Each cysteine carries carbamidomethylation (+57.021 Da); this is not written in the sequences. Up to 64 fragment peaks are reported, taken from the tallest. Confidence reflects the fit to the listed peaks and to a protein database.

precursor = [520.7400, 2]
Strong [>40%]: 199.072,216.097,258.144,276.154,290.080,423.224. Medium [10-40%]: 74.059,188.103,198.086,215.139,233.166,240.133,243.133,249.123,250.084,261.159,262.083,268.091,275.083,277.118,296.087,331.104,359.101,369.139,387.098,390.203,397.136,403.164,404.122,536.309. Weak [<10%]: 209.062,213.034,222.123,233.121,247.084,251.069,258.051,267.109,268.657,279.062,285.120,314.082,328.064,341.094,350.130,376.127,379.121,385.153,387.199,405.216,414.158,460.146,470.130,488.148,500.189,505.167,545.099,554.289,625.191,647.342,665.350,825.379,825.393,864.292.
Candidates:
1. TNCELFEK [very strong, 98%]
Modifications: only the fixed ones
Mass error: +1.0 ppm
Backbone bonds with an ion: 5 of 7
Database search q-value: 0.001
Neutral mass: 1039.465 Da
Stretches of unproven order: T1-N2, E7-K8
Marked peaks: 74.059 a1; 188.103 a2; 198.086 b2-H2O; 199.072 b2-NH3; 215.139 int EL-CO; 216.097 b2; 233.166 int LF-CO; 243.133 int EL; 247.084 int NC-CO; 249.123 int FE-CO; 258.144 y2-H2O; 261.159 int LF; 262.083 int CE-CO; 268.657 y4²⁺; 275.083 int NC; 276.154 y2; 277.118 int FE; 290.080 int CE; 359.101 b3-NH3; 376.127 b3; 385.153 int CEL-H2O; 390.203 int ELF; 403.164 int CEL; 404.122 int NCE; 405.216 y3-H2O; 423.224 y3; 488.148 b4-NH3; 505.167 b4; 536.309 y4; 647.342 y5-H2O; 665.350 y5; 825.379 y6

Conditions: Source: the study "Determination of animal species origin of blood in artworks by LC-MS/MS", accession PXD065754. Recorded for this sample: extract: tryptic peptide digest. The protein sample was treated with trypsin for digestion. Instrument = timsTOF HT.